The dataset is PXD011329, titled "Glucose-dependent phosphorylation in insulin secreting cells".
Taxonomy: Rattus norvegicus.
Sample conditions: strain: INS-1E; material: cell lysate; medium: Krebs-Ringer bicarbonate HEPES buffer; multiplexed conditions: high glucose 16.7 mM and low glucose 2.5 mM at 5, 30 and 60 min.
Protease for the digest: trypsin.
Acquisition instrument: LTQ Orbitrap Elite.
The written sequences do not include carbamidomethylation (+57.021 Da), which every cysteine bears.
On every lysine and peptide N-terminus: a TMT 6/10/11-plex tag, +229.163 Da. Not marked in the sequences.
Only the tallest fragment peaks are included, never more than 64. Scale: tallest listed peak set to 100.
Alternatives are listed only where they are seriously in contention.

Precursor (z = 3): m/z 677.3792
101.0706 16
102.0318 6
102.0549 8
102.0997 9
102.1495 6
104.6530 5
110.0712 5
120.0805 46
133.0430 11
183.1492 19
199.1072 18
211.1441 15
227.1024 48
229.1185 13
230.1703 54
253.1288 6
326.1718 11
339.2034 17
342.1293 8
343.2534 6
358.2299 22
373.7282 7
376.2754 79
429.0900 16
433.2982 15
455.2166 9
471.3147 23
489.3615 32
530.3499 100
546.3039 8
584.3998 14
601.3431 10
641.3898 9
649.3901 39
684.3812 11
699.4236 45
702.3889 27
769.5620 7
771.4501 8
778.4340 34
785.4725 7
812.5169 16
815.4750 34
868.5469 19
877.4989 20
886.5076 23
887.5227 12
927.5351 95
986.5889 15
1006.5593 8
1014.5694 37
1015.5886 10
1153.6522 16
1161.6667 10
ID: QLLDLDPEVECLK
How sure: near certain
PTMs: only the fixed ones
Molecular formula: C84[13C]8H154N18[15N]2O28S
Bond coverage: 12 of 12
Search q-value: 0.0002
Source protein: Golgi phosphoprotein 3 (Golph3, Q9ERE4)
Precursor neutral mass: 2029.116 Da
Ions assigned: 376.2754 y1 | 489.3615 y2 | 649.3901 y3 | 778.4340 y4 | 877.4989 y5 | 1006.5593 y6 | 358.2299 b1 | 471.3147 b2 | 584.3998 b3 | 699.4236 b4 | 812.5169 b5 | 927.5351 b6 | 1153.6522 b8 | 326.1718 int LDP | 342.1293 int DPE | 455.2166 int LDPE | 101.0706 Q immonium | 102.0549 E immonium | 133.0430 C(cam) immonium | 230.1703 tag ion